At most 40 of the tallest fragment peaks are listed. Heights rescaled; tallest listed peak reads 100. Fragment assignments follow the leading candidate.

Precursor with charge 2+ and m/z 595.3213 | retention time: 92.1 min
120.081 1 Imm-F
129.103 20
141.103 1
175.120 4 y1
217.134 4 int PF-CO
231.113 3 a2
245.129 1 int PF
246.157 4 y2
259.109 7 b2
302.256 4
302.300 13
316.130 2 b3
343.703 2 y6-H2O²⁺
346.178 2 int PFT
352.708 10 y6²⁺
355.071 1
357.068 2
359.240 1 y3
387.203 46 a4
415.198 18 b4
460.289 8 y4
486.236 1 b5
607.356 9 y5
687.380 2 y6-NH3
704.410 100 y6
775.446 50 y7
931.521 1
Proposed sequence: (pyro)-QFGVAPFTIAR
Confidence: very strong, 99%
Modifications: cyclisation to pyroglutamate on the N-terminus; Chemical formula: C57H84N14O14; Calculated monoisotopic mass: 1188.6291 Da; Explained intensity: 87%; Bonds covered: 9 of 10; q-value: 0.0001; From protein: Collagen alpha-3(VI) chain (COL6A3, P12111); Protein positions: 1361-1371; Precursor neutral mass: 1188.628 Da; Order not shown by the fragments: Q1-F2

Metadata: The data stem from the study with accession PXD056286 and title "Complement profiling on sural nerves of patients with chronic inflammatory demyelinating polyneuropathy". The sample originates from Homo sapiens. Sample details: material: sural nerve. Cleaved with trypsin. Instrument: Q Exactive HF; fragmentation: HCD.